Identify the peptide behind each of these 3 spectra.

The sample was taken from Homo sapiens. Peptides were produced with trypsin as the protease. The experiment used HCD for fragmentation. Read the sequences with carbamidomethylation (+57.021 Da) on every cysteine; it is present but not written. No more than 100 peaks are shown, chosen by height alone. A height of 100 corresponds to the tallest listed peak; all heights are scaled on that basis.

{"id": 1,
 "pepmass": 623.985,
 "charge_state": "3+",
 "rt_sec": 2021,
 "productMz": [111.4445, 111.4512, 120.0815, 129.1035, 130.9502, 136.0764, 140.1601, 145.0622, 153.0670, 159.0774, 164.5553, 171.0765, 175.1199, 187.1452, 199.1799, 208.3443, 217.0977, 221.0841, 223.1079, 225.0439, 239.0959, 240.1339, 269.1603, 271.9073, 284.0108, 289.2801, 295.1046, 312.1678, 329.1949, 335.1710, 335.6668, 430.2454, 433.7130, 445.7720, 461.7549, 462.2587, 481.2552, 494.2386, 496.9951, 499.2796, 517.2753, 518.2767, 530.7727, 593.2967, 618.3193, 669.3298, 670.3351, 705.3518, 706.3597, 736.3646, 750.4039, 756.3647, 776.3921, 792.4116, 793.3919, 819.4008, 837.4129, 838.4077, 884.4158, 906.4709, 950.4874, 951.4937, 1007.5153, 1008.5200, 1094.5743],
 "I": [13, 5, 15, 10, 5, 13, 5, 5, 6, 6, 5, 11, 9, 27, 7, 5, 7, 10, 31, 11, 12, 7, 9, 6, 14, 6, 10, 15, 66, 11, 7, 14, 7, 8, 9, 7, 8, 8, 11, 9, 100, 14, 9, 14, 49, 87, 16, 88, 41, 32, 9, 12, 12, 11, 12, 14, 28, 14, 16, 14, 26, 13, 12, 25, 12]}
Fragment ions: 175.1199 y1 +R, 329.1949 y3 +PG, 430.2454 y4 +T, 517.2753 y5 +S, 618.3193 y6 +T, 705.3518 y7 +S, 776.3921 y8 +A, 494.2386 b4, 736.3646 b6 +LE, 837.4129 b7 +T, 950.4874 b8 +L, 1007.5153 b9 +G, 312.1678 y3-NH3, 819.4008 b7-H2O, 223.1079 a2, 145.0622 int(GS), 159.0774 int(SA), 136.0764 imm Y, 518.2767 y5 iso1, 706.3597 y7 iso1, 951.4937 b8 iso1
Best match: SYSRLETLGSASTSTPGR 0.99

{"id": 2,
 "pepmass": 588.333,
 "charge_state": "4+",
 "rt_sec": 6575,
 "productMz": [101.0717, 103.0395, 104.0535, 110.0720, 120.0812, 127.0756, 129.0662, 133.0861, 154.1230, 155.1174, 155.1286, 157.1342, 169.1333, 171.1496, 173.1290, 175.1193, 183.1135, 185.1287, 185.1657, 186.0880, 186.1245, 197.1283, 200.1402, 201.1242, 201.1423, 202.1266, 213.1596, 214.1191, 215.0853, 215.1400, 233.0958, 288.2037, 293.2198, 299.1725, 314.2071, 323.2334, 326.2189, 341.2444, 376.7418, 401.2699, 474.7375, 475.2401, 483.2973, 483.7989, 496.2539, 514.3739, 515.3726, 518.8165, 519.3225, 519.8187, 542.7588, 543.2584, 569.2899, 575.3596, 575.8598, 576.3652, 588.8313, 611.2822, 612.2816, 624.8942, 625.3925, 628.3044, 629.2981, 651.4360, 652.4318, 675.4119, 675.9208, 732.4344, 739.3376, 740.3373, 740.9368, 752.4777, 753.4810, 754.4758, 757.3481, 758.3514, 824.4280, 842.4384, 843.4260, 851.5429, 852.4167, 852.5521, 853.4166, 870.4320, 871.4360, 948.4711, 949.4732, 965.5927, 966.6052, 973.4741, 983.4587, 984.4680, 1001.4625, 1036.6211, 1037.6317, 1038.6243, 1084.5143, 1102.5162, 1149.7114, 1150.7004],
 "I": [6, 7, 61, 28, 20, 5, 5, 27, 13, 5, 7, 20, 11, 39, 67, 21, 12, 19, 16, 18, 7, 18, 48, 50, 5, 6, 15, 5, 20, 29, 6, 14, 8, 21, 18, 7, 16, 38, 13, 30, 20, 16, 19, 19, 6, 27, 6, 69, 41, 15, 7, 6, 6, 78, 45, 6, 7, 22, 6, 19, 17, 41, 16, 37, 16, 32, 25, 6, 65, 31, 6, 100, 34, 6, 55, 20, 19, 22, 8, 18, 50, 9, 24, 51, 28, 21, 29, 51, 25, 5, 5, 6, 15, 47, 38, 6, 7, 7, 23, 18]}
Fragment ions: 175.1193 y1 +R, 288.2037 y2 +I, 514.3739 y4 +LL, 651.4360 y5 +H, 326.2189 y5^2+, 752.4777 y6 +T, 376.7418 y6^2+, 851.5429 y7 +V, 965.5927 y8 +N, 483.2973 y8^2+, 1036.6211 y9 +A, 518.8165 y9^2+, 1149.7114 y10 +L, 575.3596 y10^2+, 624.8942 y11^2+ +V, 675.4119 y12^2+ +T, 740.9368 y13^2+ +M, 757.3481 b6, 870.4320 b7 +L, 1001.4625 b8 +M, 1102.5162 b9 +T, 496.2539 b4-H2O, 611.2822 b5-H2O, 739.3376 b6-H2O, 852.4167 b7-H2O, 983.4587 b8-H2O, 1084.5143 b9-H2O, 542.7588 b9-H2O^2+, 215.1400 a2, 842.4384 a7, 973.4741 a8, 157.1342 int(LA-CO), 173.1290 int(TV-CO), 183.1135 int(TV-H2O), 185.1287 int(LA), 185.1657 int(VL-CO), 186.0880 int(AN), 186.1245 int(NV-CO), 201.1242 int(TV), 213.1596 int(VL), 214.1191 int(NV), 215.0853 int(MT-H2O), 233.0958 int(MT), 299.1725 int(LAN), 314.2071 int(TVL), 101.0717 imm Q, 104.0535 imm M, 110.0720 imm H, 202.1266 int(TV) iso1, 483.7989 y8^2+ iso1, 515.3726 y4 iso1, 519.3225 y9^2+ iso1, 543.2584 b9-H2O^2+ iso1, 575.8598 y10^2+ iso1, 576.3652 y10^2+ iso2, 612.2816 b5-H2O iso1, 625.3925 y11^2+ iso1, 740.3373 b6-H2O iso1, 753.4810 y6 iso1, 758.3514 b6 iso1, 852.5521 y7 iso1, 853.4166 b7-H2O iso1, 871.4360 b7 iso1, 984.4680 b8-H2O iso1, 1037.6317 y9 iso1
Best match: Q[Deamidated]IDRDQLMTVLANVTHLLIR 0.85 / none of these 0.15

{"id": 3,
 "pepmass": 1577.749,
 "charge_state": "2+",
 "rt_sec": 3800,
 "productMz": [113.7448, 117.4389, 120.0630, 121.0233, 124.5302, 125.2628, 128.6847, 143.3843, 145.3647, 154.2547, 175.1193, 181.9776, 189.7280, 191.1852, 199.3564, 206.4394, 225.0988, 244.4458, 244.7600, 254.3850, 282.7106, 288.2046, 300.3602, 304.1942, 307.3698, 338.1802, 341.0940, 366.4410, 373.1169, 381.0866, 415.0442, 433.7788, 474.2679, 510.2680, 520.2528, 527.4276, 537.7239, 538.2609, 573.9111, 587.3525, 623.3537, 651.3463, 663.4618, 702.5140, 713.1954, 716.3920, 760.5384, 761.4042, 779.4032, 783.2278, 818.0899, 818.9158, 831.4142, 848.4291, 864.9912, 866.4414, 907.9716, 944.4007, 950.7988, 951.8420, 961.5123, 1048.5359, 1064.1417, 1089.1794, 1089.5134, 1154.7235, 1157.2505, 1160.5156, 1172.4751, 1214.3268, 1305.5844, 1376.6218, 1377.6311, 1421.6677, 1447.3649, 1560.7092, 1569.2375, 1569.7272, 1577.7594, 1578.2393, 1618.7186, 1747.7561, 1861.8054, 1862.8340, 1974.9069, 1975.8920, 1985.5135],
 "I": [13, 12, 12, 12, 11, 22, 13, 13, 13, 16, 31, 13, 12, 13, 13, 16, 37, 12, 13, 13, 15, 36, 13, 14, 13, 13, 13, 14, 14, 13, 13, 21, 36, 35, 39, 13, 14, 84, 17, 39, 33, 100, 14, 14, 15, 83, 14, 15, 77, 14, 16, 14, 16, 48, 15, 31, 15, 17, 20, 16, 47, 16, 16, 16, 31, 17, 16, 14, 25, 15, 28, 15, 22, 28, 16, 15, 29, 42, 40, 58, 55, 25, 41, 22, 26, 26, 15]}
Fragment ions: 175.1193 y1 +R, 288.2046 y2 +L, 474.2679 y4 +GE, 587.3525 y5 +L, 716.3920 y6 +E, 831.4142 y7 +D, 1089.5134 y9 +EE, 1305.5844 y11 +SE, 1376.6218 y12 +A, 1618.7186 y14 +NQ, 1747.7561 y15 +E, 1861.8054 y16 +N, 1974.9069 y17 +L, 1377.6311 y24^2+, 538.2609 b5, 651.3463 b6 +L, 779.4032 b7 +Q, 866.4414 b8 +S, 520.2528 b5-H2O, 761.4042 b7-H2O, 848.4291 b8-H2O, 961.5123 b9-H2O, 1048.5359 b10-H2O, 510.2680 a5, 623.3537 a6, 1569.2375 precursor-NH3^2+, 225.0988 int(SH), 338.1802 int(SHL), 1569.7272 precursor-NH3^2+ iso1
Best match: IAESHLQSISNLNENQASEEEDELGELR 0.99